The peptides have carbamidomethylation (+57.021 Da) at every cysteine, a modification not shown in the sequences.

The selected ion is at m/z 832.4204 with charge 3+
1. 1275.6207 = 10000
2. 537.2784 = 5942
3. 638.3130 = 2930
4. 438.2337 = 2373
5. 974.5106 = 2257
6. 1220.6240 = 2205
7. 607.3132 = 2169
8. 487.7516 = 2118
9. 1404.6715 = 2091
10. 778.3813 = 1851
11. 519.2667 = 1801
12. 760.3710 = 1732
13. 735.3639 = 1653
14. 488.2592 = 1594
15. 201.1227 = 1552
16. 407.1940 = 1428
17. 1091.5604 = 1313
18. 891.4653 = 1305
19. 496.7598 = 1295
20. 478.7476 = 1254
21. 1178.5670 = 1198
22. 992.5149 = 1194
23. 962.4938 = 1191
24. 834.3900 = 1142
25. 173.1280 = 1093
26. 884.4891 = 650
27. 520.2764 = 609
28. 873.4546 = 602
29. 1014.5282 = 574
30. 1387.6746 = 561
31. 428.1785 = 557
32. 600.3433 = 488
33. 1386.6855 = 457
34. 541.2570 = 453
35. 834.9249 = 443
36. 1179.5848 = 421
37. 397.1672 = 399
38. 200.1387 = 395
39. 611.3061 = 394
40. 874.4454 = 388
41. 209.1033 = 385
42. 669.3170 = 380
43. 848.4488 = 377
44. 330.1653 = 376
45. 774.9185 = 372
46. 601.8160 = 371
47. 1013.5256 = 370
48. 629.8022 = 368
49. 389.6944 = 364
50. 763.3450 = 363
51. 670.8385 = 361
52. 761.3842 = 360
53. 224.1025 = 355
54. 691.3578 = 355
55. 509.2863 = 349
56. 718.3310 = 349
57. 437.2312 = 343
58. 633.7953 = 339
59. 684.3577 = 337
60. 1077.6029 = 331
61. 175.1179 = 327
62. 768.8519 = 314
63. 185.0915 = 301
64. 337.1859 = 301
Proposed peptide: AHGGTLPGSITVEPSENLQSLMEK (prob. 0.99)
Error: +0.8 ppm
Cleavages seen: 15 of 23
Taxon: Homo sapiens
Precursor neutral mass: 2494.239 Da
Stretches of unproven order: A1-H2, G3-L6, P7-G8, S15-E16, M22-K24
Annotation: 173.1280 -> internal SI-CO, 185.0915 -> internal PS, 201.1227 -> internal SI, 209.1033 -> b2, 330.1653 -> internal TVE, 389.6944 -> b9^2, 407.1940 -> y3, 428.1785 -> internal PSEN, 437.2312 -> b10-H2O^2, 487.7516 -> b11-H2O^2, 496.7598 -> b11^2, 519.2667 -> b6-H2O, 520.2764 -> y4, 537.2784 -> b6, 541.2570 -> internal PSENL, 601.8160 -> b13-H2O^2, 607.3132 -> y5, 629.8022 -> y11-NH3^2, 638.3130 -> y11^2, 669.3170 -> internal PSENLQ, 691.3578 -> b8, 735.3639 -> y6, 760.3710 -> b9-H2O, 778.3813 -> b9, 848.4488 -> y7, 873.4546 -> b10-H2O, 891.4653 -> b10, 962.4938 -> y8, 974.5106 -> b11-H2O, 992.5149 -> b11, 1178.5670 -> y10, 1220.6240 -> b13, 1275.6207 -> y11, 1386.6855 -> b15-H2O, 1404.6715 -> y12

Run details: Sample origin: Homo sapiens. Experimental condition: strain: K562; treatment: none (nuclear proteome); extract: nuclear extract, FASP digest; method: label-free, SAX fractionation; fraction: SAX pH 4. Precursors were fragmented using HCD.